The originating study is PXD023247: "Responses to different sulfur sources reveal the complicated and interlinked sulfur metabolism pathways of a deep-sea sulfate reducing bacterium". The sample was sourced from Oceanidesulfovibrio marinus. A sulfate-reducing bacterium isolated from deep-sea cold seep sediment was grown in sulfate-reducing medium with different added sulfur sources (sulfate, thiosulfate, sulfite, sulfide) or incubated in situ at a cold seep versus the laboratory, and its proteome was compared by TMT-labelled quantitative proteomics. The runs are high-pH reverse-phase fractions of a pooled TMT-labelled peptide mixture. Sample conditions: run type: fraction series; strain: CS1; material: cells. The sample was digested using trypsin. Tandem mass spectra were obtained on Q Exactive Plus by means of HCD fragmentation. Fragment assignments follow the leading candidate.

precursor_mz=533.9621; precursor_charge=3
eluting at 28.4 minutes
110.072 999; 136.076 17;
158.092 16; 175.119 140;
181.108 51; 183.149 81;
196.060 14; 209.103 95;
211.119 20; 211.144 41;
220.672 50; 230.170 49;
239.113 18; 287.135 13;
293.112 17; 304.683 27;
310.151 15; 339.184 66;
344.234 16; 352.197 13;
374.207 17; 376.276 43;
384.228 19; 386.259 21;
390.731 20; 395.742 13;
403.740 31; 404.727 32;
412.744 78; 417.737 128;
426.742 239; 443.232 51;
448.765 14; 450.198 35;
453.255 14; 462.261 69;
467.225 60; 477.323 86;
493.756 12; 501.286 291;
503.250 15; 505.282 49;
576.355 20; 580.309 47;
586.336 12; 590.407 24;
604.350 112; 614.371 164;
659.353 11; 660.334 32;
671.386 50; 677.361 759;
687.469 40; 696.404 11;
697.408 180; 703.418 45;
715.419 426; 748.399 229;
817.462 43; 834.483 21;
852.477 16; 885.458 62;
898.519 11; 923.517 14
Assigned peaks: 110.072 (H immonium); 136.076 (Y immonium); 158.092 (y1-NH3); 175.119 (y1); 181.108 (internal HA-CO); 183.149 (internal PI-CO); 209.103 (internal HA); 211.119 (internal TH-CO); 211.144 (internal PI); 230.170 (whole tag); 239.113 (internal TH); 287.135 (y2-NH3); 293.112 (internal YE); 310.151 (internal THA); 339.184 (y5++); 352.197 (internal ITH); 374.207 (internal PIY); 386.259 (b2); 417.737 (b6-H2O++); 426.742 (b6++); 443.232 (y7++); 450.198 (y3-NH3); 453.255 (b7-H2O++); 462.261 (b7++); 467.225 (y3); 493.756 (y8++); 501.286 (b3); 503.250 (internal PIYE); 580.309 (y4); 614.371 (b4); 659.353 (y5-H2O); 660.334 (y5-NH3); 677.361 (y5); 697.408 (b5-H2O); 715.419 (b5); 748.399 (y6); 852.477 (b6); 885.458 (y7); 923.517 (b7)
First choice: (tmt)-GVDITHAPIYER
Certainty: 99%
Chemical formula: C69[13C]4H115N18[15N]O21
Monoisotopic mass: 1598.8619 Da
Intensity explained: 84%
Cleavages seen: 9 of 11
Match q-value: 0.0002
Protein: ABC transporter ATP-binding protein (DQK91_11760, A0A6P1ZJG6)
Order taken from the database: G1-V2, Y10-E11